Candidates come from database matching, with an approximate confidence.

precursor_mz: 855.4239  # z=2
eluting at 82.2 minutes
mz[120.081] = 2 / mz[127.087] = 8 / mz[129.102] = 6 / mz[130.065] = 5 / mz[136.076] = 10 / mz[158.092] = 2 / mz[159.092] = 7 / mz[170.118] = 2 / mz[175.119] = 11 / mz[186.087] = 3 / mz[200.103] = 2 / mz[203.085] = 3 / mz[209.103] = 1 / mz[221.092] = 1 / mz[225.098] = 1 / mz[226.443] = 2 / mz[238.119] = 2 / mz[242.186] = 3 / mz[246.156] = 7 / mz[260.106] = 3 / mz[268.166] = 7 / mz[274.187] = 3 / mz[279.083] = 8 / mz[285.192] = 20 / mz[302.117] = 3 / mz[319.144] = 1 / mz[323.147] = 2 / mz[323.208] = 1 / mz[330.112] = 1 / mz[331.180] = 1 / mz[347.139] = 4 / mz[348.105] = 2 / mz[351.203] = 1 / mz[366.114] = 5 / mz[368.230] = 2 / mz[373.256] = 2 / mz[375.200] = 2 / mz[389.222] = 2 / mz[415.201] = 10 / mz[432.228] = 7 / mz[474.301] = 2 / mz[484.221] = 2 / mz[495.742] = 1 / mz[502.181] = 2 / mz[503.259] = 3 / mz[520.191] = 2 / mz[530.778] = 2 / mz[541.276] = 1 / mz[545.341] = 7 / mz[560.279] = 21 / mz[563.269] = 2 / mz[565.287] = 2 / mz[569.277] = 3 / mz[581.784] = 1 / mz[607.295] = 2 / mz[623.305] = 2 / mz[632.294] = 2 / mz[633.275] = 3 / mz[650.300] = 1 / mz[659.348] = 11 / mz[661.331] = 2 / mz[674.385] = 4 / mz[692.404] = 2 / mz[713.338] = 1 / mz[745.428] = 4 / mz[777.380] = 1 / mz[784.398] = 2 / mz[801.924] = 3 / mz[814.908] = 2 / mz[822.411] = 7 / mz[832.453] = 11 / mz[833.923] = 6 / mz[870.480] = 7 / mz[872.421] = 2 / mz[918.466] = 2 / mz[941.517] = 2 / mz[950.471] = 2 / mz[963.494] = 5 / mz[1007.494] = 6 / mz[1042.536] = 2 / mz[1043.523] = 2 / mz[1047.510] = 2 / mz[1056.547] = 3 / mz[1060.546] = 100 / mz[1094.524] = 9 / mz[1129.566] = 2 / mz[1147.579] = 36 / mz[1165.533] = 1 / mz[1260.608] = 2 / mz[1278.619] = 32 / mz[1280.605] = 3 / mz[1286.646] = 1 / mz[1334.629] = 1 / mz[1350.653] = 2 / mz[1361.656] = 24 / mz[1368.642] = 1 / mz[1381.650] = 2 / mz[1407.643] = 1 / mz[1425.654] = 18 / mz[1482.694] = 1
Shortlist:
1. LK(carb)M(ox)MSPMSAEATVVR 80%
2. (carb)-LKM(ox)MSPMSAEATVVR 5%
The doubt is over which residue is modified.
Marked peaks (top candidate): 1060.546 (y10) | 1147.579 (y11) | 1278.619 (y12) | 1361.656 (y13-CH4SO) | 285.192 (b2) | 1425.654 (y13) | 175.119 (y1) | 832.453 (y8) | 415.201 (b3-NH3) | 279.083 (M(ox)M internal) | 432.228 (b3) | 545.341 (y5) | 268.166 (b2-NH3) | 963.494 (y9) | 366.114 (M(ox)MS internal) | 745.428 (y7) | 674.385 (y6) | 274.187 (y2) | 633.275 (b5-NH3) | 1042.536 (y10-H2O) | 474.301 (y4) | 373.256 (y3) | 368.230 (b3-CH4SO) | 348.105 (M(ox)MS-H2O internal) | 1260.608 (y12-H2O) | 632.294 (b5-H2O) | 1129.566 (y11-H2O) | 530.778 (y10²⁺) | 158.092 (y1-NH3) | 563.269 (b4) | 565.287 (y11-H2O²⁺) | 1043.523 (y10-NH3) | 713.338 (y13²⁺) | 1407.643 (y13-H2O) | 650.300 (b5) | 319.144 (K(carb)M(ox) internal)

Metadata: Protease for the digest: trypsin. Acquisition details: instrument Q Exactive HF, fragmentation HCD.